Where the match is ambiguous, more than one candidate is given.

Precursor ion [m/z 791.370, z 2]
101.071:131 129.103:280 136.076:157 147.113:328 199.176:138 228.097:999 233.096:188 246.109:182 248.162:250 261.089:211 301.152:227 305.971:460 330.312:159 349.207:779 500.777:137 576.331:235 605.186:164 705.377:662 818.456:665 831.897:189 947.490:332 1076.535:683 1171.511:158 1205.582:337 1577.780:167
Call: GSTMEEELENITTK
How sure: 0.99
Modified residues: none; Calculated monoisotopic mass: 1580.7240 Da; Cleavages seen: 10 of 13; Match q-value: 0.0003; Protein: Cytosolic phospholipase A2 (PLA2G4A, P47712); Protein's organism: Homo sapiens; Neutral mass: 1580.725 Da
Fragment assignments: 228.097: b3-H2O, 349.207: y3, 1076.535: y9, 818.456: y7, 705.377: y6, 1205.582: y10, 947.490: y8, 147.113: y1, 129.103: y1-H2O, 248.162: y2, 576.331: y5, 261.089: ME internal, 233.096: TM internal, 246.109: b3

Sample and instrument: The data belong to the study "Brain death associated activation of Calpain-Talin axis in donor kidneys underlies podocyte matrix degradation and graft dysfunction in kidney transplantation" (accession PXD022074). The analysed material came from Homo sapiens. Experimental condition: run type: fraction series; material: kidney cortex biopsy, pooled; fraction: gel slice 08. Cleavage enzyme: trypsin. The data come from Q Exactive HF.